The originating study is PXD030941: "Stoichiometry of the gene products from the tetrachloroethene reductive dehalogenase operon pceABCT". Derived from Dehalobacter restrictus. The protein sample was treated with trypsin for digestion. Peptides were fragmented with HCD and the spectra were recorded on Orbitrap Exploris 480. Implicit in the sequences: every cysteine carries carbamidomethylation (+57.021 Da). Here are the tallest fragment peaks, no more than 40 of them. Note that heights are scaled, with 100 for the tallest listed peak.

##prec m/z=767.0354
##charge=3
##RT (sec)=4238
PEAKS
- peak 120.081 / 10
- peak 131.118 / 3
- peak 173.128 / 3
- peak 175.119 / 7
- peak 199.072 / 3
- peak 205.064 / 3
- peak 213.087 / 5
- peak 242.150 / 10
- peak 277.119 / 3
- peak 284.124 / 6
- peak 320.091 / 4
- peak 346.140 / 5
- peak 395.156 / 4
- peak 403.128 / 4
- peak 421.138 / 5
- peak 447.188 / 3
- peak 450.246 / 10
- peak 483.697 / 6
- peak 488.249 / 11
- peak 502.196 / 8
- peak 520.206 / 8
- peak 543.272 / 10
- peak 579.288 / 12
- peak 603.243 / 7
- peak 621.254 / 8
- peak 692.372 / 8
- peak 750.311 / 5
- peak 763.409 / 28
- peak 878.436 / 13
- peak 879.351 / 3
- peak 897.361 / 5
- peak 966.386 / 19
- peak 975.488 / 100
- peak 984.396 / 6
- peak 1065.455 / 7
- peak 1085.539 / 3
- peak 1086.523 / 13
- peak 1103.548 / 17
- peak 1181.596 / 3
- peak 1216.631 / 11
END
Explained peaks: y1 +R (175.119); y3 +FQ (450.246); y4 +E (579.288); y5 +L (692.372); y6 +A (763.409); y7 +D (878.436); y8 +P (975.488); y8++ (488.249); y9 +Q (1103.548); y10 +I (1216.631); b2 +M[Oxidation]G (205.064); b3 +D (320.091); b4 +T (421.138); b5 +V (520.206); b6 +T (621.254); b8 +FE (897.361); b9 +S (984.396); y9-H2O (1085.539); y9-NH3 (1086.523); y9-H2O++ (543.272); b4-H2O (403.128); b5-H2O (502.196); b6-H2O (603.243); b7-H2O (750.311); b8-H2O (879.351); b9-H2O (966.386); b10-H2O (1065.455); int PD (213.087); int IQ (242.150); int FE (277.119); int PDA (284.124); immonium F (120.081)
Ranked matches:
- M[Oxidation]GDTVTFESVIQPDALEFQR 99%
Elemental formula: C100H155N25O35S; Calculated mass: 2298.0838 Da; Error: +0.2 ppm; Matched intensity: 92%; Bonds covered: 16 of 19; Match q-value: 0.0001; Protein: PceT protein (pceT, Q6EXA6); Species: Dehalobacter restrictus; Order not shown by the fragments: M1-G2, F7-E8, F18-Q19